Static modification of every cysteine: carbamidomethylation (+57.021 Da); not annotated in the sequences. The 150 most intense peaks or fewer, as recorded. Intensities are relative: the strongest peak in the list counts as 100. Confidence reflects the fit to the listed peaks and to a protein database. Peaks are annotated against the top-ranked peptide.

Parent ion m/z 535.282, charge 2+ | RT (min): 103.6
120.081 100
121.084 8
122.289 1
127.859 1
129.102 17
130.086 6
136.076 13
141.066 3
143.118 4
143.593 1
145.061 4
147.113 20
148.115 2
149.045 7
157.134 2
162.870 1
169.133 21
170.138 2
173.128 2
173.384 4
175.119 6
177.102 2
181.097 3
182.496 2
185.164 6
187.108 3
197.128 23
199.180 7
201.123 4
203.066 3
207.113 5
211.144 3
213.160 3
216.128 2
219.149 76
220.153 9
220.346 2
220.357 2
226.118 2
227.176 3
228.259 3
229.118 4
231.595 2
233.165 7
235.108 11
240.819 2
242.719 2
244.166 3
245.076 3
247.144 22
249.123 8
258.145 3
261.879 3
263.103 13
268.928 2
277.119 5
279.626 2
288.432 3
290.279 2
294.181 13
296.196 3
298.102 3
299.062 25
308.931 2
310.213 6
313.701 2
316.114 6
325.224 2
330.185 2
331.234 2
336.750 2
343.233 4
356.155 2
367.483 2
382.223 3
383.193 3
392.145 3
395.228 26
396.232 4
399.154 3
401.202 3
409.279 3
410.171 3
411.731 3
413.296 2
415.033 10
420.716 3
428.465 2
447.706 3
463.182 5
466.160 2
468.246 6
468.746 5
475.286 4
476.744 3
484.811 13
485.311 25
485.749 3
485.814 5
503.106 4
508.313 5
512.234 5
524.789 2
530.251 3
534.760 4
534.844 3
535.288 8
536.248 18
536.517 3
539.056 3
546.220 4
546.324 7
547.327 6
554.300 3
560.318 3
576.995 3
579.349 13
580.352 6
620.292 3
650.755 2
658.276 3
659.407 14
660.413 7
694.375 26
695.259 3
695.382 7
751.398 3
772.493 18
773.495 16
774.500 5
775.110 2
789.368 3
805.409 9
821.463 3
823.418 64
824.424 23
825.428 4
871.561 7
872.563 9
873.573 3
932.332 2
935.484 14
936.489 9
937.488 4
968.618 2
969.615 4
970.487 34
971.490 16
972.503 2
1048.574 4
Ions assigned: y1 147.11; y2 294.18; y3 395.23; y4 508.31; y5 579.35; y6 694.38; y7 823.42; y8 970.49; y8 2+ 485.75; b2 247.14; y1-H2O 129.10; y1-NH3 130.09; y7-H2O 805.41; y8-H2O 2+ 476.74; a2 219.15; int ED 245.08; int TF 249.12; int FE 277.12; int EDA-H2O 298.10; int EDA 316.11; int FED 392.15; int DAIT 401.20; int FEDA 463.18; imm. F 120.08; imm. F M+1 121.08; y1 M+1 148.12; a2 M+1 220.15; y3 M+1 396.23; y5 M+1 580.35; y6 M+1 695.38; y7 M+1 824.42; y7 M+2 825.43; y8 M+1 971.49
Candidates:
1. VFEDAITFK (very strong, 99%)
Formula: C51H76N10O15
Theoretical neutral mass: 1068.5492 Da
Intensity explained: 48%
Bonds covered: 8 of 8
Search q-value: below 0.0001
Precursor neutral mass: 1068.549 Da
Residues whose order the peaks leave open: none

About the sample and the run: Sample conditions: organism: human gut microbiota; material: fecal microbes (stool). The protease used was trypsin. Measured on Orbitrap Fusion (HCD).